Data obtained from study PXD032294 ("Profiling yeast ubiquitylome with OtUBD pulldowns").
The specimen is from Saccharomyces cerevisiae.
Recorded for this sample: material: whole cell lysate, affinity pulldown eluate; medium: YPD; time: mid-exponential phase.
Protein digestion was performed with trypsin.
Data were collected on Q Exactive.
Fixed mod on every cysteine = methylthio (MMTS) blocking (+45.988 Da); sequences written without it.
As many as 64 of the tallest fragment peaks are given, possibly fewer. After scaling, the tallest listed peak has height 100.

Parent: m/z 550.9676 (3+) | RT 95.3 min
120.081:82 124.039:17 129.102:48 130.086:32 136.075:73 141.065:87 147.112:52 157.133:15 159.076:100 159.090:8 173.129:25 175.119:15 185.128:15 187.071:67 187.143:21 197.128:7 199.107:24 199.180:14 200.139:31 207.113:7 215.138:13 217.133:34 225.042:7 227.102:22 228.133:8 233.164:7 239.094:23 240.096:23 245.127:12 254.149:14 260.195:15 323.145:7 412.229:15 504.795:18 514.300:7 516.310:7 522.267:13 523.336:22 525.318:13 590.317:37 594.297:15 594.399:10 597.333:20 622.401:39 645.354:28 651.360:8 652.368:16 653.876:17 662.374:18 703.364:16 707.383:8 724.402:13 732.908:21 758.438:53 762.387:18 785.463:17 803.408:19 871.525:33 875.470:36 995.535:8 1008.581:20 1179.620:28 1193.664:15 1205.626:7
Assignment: GEGTIANHLLEQQIK [99%]
Calculated monoisotopic mass: 1649.8737 Da | Precursor error: +4.4 ppm | Matched intensity: 37% | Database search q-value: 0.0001 | Protein's organism: Saccharomyces cerevisiae
Peak labels: 129.102 [y1-H2O+], 130.086 [y1-NH3+], 147.112 [y1+], 159.076 [a2+], 187.071 [b2+], 260.195 [y2+], 323.145 [int(ANH)], 504.795 [y8++], 516.310 [y4+], 597.333 [y10++], 645.354 [y5+], 653.876 [y11++], 724.402 [y13-NH3++], 732.908 [y13++], 758.438 [y6+], 871.525 [y7+], 1008.581 [y8+], 1193.664 [y10+]